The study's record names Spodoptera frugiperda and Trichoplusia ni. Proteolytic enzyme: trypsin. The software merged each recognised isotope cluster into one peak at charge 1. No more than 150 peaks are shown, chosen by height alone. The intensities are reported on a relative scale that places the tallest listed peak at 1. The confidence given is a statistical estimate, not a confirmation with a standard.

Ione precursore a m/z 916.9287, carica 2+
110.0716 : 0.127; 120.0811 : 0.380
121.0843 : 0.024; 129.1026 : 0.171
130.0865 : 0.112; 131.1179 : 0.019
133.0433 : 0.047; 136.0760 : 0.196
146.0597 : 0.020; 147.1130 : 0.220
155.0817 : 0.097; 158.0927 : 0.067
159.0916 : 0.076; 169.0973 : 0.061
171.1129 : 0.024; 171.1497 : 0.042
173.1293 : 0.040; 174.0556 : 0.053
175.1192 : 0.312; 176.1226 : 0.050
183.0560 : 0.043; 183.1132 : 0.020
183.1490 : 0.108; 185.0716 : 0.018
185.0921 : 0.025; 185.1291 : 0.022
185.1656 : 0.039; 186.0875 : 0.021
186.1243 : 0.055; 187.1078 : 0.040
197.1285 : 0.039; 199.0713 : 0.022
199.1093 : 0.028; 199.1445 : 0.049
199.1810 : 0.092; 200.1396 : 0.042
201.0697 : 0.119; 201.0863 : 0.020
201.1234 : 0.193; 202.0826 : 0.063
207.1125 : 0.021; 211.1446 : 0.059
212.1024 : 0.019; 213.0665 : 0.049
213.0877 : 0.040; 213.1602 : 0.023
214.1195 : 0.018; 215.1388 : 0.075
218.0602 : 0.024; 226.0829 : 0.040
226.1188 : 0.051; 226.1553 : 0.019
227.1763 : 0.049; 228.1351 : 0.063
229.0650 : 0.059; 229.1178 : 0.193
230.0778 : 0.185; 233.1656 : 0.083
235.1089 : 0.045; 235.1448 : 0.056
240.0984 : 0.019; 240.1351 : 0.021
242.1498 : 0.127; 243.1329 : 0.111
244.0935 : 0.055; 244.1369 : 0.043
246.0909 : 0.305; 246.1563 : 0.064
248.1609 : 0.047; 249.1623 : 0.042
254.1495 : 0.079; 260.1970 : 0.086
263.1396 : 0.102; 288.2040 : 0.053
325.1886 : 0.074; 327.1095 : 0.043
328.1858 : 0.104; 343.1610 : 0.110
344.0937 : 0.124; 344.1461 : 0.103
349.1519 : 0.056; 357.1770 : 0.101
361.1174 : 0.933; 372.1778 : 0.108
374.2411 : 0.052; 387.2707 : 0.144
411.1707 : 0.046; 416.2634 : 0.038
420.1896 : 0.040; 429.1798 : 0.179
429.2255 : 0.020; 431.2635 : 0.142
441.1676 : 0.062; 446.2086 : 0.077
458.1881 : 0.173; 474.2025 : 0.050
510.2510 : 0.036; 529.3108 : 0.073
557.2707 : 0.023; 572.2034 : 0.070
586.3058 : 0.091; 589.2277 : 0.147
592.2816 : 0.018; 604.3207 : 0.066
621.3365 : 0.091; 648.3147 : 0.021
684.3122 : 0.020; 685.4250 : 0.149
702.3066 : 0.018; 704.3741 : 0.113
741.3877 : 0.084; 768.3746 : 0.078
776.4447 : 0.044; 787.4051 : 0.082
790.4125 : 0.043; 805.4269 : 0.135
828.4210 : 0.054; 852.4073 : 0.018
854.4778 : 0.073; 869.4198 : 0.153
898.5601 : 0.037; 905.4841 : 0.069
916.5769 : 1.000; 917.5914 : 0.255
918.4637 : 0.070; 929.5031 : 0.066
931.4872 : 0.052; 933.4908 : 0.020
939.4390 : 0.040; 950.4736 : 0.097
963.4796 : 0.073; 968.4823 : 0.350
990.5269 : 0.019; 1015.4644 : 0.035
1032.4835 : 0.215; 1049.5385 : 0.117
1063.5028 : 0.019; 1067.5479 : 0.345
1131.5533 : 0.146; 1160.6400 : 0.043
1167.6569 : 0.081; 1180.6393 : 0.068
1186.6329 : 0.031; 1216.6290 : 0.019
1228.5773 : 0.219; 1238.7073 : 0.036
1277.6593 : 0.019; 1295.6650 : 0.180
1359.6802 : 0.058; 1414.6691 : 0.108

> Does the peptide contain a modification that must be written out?
Yes. Mods: oxidation on M10 and oxidation to kynurenine on W11.

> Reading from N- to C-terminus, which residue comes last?
K (lysine).

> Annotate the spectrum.
y1 +K: 147.11
y2 +L: 260.20
y3 +N: 374.24
y4 +G: 431.26
y5 +W(+3.99): 621.34
y6 +M(+15.99): 768.37
y7 +T: 869.42
y8 +Y: 1032.48
y9 +V: 1131.55
b2 +MN: 246.09
b3 +D: 361.12
b4 +I: 474.20
b5 +D: 589.23
y1-H2O: 129.10
y1-NH3: 130.09
y6-CH4SO: 704.37
y7-CH4SO: 805.43
y8-CH4SO: 968.48
y8-NH3: 1015.46
y9-CH4SO: 1067.55
y9-H2O 2+: 557.27
y10-CH4SO: 1180.64
y11-CH4SO: 1295.67
b2-NH3: 229.07
b3-NH3: 344.09
b5-NH3: 572.20
a4: 446.21
int(DIV): 328.19
int(NDI): 343.16
int(DID): 344.15
int(NDID): 458.19
Y immonium: 136.08
W immonium: 159.09

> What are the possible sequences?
{"MNDIDIVYTM(+15.99)W(+3.99)GNLK": "90%"}

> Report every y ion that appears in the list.
y1, y2, y3, y4, y5, y6, y7, y8 and y9.